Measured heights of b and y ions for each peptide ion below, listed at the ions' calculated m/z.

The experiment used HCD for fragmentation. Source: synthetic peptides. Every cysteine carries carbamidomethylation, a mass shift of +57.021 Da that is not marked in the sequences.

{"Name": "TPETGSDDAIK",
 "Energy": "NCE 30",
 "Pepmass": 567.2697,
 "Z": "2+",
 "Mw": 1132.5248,
 "peak_list": [[147.113,160,"y1"],[199.108,270,"b2"],[260.197,50,"y2"],[328.150,160,"b3"],[331.234,100,"y3"],[353.174,10,"y7 2+"],[429.198,60,"b4"],[446.261,60,"y4"],[516.746,999,"y10 2+"],[561.288,40,"y5"],[648.320,60,"y6"],[688.278,20,"b7"],[705.341,350,"y7"],[803.305,50,"b8"],[806.389,559,"y8"],[874.342,50,"b9"],[935.432,410,"y9"],[987.427,20,"b10"],[1032.484,70,"y10"]]}

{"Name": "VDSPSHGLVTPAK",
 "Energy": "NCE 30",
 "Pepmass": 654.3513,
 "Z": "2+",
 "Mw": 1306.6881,
 "peak_list": [[147.113,210,"y1"],[215.103,180,"b2"],[218.150,70,"y2"],[302.135,80,"b3"],[315.203,659,"y3"],[411.745,160,"y8 2+"],[416.250,210,"y4"],[455.261,90,"y9 2+"],[497.254,10,"b10 2+"],[503.788,589,"y10 2+"],[515.319,50,"y5"],[545.780,20,"b11 2+"],[547.304,999,"y11 2+"],[604.817,240,"y12 2+"],[623.278,70,"b6"],[628.403,40,"y6"],[680.300,60,"b7"],[685.424,270,"y7"],[793.384,130,"b8"],[822.483,120,"y8"],[892.452,170,"b9"],[909.515,120,"y9"],[993.500,220,"b10"],[1006.568,190,"y10"],[1093.600,80,"y11"],[1161.590,100,"b12"],[1208.627,30,"y12"]]}

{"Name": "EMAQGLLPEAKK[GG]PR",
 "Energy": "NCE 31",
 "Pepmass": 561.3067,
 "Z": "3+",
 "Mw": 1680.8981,
 "peak_list": [[261.090,120,"b2"],[272.172,90,"y2"],[332.127,20,"b3"],[357.224,80,"y5 2+"],[421.746,30,"y6 2+"],[470.272,999,"y7 2+"],[514.310,80,"y3"],[526.814,360,"y8 2+"],[583.356,60,"y9 2+"],[611.867,719,"y10 2+"],[642.405,60,"y4"],[675.896,160,"y11 2+"],[711.415,350,"y12 2+"],[713.442,110,"y5"],[842.484,60,"y6"],[939.537,639,"y7"],[1052.621,60,"y8"],[1222.727,10,"y10"]]}

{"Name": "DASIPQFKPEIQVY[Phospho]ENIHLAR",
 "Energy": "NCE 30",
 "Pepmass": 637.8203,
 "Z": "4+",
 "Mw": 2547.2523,
 "peak_list": [[175.119,40,"y1"],[187.071,170,"b2"],[246.156,60,"y2"],[248.653,40,"y4 2+"],[274.103,360,"b3"],[305.195,10,"y5 2+"],[359.240,70,"y3"],[362.217,20,"y6 2+"],[387.187,30,"b4"],[426.738,20,"y7 2+"],[496.299,140,"y4"],[548.253,50,"y8 2+"],[554.606,30,"y13 3+"],[597.305,10,"y14 3+"],[597.787,120,"y9 2+"],[609.383,40,"y5"],[646.328,20,"y15 3+"],[661.816,30,"y10 2+"],[689.014,50,"y16 3+"],[718.358,40,"y11 2+"],[721.365,999,"y17 3+"],[723.426,50,"y6"],[727.388,30,"b13 2+"],[759.059,20,"y18 3+"],[831.406,270,"y13 2+"],[852.469,70,"y7"],[895.453,60,"y14 2+"],[968.988,160,"y15 2+"],[1081.543,30,"y17 2+"],[1095.498,120,"y8"],[1194.567,80,"y9"]]}

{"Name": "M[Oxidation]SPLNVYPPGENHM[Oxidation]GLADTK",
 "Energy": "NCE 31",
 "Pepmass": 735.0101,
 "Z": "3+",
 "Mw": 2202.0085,
 "peak_list": [[147.113,110,"y1"],[235.075,260,"b2"],[248.160,509,"y2"],[332.127,50,"b3"],[363.187,50,"y3"],[434.225,50,"y4"],[444.716,10,"y8 2+"],[445.212,50,"b4"],[547.309,10,"y5"],[559.254,40,"b5"],[594.769,20,"y11 2+"],[604.330,50,"y6"],[643.296,180,"y12 2+"],[658.323,120,"b6"],[691.822,999,"y13 2+"],[751.365,50,"y7"],[773.354,190,"y14 2+"],[821.386,30,"b7"],[822.888,20,"y15 2+"],[828.861,50,"b15 2+"],[879.909,230,"y16 2+"],[888.424,20,"y8"],[936.451,10,"y17 2+"],[984.978,10,"y18 2+"],[1002.467,30,"y9"],[1188.531,40,"y11"],[1285.584,160,"y12"],[1382.637,240,"y13"],[1545.700,20,"y14"]]}

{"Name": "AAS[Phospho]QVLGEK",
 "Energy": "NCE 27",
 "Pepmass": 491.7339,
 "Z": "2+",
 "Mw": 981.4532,
 "peak_list": [[143.081,569,"b2"],[147.113,330,"y1"],[276.155,80,"y2"],[310.080,160,"b3"],[333.177,999,"y3"],[438.138,40,"b4"],[446.261,939,"y4"],[456.215,50,"y8 2+"],[537.207,110,"b5"],[545.329,709,"y5"],[673.388,300,"y6"],[840.386,739,"y7"],[911.423,70,"y8"]]}

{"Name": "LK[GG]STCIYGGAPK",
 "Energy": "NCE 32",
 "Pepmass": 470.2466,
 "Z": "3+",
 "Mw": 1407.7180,
 "peak_list": [[147.113,140,"y1"],[244.166,999,"y2"],[272.658,20,"b4 2+"],[296.658,90,"y6 2+"],[315.203,70,"y3"],[352.673,30,"b5 2+"],[356.229,110,"b2"],[372.224,100,"y4"],[429.246,889,"y5"],[443.261,60,"b3"],[544.309,90,"b4"],[592.309,919,"y6"],[648.324,40,"y11 2+"],[704.340,480,"b5"],[817.424,150,"b6"],[865.424,30,"y8"]]}

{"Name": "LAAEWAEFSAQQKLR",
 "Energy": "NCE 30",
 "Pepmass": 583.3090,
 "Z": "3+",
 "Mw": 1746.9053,
 "peak_list": [[175.119,130,"y1"],[185.128,679,"b2"],[256.166,160,"b3"],[288.203,80,"y2"],[372.230,40,"y6 2+"],[385.208,70,"b4"],[415.746,90,"y7 2+"],[416.298,90,"y3"],[489.280,260,"y8 2+"],[544.357,90,"y4"],[553.801,230,"y9 2+"],[571.287,20,"b5"],[589.320,589,"y10 2+"],[672.415,110,"y5"],[682.359,819,"y11 2+"],[743.452,160,"y6"],[746.881,350,"y12 2+"],[782.399,999,"y13 2+"],[817.918,549,"y14 2+"],[830.484,350,"y7"],[977.553,330,"y8"],[1106.595,270,"y9"],[1177.632,170,"y10"]]}

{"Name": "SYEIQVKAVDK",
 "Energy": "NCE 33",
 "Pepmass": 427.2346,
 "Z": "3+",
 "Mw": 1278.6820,
 "peak_list": [[147.113,999,"y1"],[251.103,636,"b2"],[262.140,999,"y2"],[361.208,363,"y3"],[380.145,91,"b3"],[394.237,272,"y7 2+"],[432.245,908,"y4"],[450.779,726,"y8 2+"],[515.301,454,"y9 2+"],[560.340,908,"y5"],[659.409,908,"y6"],[787.467,636,"y7"],[900.551,182,"y8"]]}

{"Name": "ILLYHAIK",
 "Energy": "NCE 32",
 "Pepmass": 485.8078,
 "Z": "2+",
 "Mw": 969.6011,
 "peak_list": [[147.113,90,"y1"],[227.175,450,"b2"],[260.197,40,"y2"],[316.182,20,"y5 2+"],[331.234,120,"y3"],[340.259,30,"b3"],[372.724,80,"y6 2+"],[429.266,100,"y7 2+"],[468.293,280,"y4"],[631.356,430,"y5"],[711.419,150,"b6"],[744.440,999,"y6"],[857.524,420,"y7"]]}

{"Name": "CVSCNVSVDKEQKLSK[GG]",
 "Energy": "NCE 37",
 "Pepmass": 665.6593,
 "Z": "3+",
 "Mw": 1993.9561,
 "peak_list": [[131.081,60,"y1 2+"],[260.106,490,"b2"],[261.156,589,"y1"],[347.138,270,"b3"],[348.188,999,"y2"],[461.272,180,"y3"],[589.367,270,"y4"],[638.349,160,"y10 2+"],[687.883,120,"y11 2+"],[717.425,110,"y5"],[824.920,140,"y13 2+"],[846.468,210,"y6"],[868.436,350,"y14 2+"],[974.563,200,"y7"],[1089.590,370,"y8"],[1188.658,170,"y9"],[1275.690,440,"y10"],[1374.759,100,"y11"]]}